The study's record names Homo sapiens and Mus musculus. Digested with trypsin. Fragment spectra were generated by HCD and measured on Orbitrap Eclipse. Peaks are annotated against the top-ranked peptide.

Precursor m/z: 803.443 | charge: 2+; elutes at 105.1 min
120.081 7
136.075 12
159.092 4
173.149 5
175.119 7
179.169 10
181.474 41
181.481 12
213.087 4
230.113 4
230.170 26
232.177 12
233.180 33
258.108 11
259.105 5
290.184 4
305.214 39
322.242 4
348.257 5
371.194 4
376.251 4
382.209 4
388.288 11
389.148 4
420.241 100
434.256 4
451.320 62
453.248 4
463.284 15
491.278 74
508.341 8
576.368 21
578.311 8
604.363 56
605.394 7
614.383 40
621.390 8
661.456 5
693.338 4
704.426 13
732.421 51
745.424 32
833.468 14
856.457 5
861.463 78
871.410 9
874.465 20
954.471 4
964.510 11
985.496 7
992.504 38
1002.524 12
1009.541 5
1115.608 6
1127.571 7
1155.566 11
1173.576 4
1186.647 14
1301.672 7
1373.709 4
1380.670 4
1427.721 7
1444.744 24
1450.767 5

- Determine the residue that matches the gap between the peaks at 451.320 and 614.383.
  Here the gap is 163.063, a match for tyrosine (Y) with its residue mass of 163.063.

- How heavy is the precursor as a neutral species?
  In daltons, 1604.871, from (m/z − 1.00728) × 2.

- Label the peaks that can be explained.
  - b(1), 420.241
- b(5), 861.463
- b(2), 491.278
- y(1), 451.320
- b(3), 604.363
- b(4), 732.421
- y(2), 614.383
- intact tag, 305.214
- b(6), 992.504
- y(3), 745.424
- a(3), 576.368
- y(4), 874.465
- a(2), 463.284
- a(5), 833.468
- y(7), 1186.647
- a(4), 704.426
- y(5), 1002.524
- Imm-Y, 136.075
- int QE, 258.108
- b(7), 1155.566
- a(6), 964.510
- a(7), 1127.571
- y(5)-NH3, 985.496
- y(6), 1115.608
- y(4)-H2O, 856.457
- int QEM, 389.148
- int QE-CO, 230.113
- int LQE, 371.194

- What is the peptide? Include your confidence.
  [+304.2071]-DALQEMYK[+304.2071]
P(correct): 99%
Could also be: none

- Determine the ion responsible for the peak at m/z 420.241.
  m/z 420.241, ion b(1), the first residue (D), charge 1+.

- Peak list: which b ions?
  b1, b2, b3, b4, b5, b6 and b7.

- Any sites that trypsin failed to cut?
  None.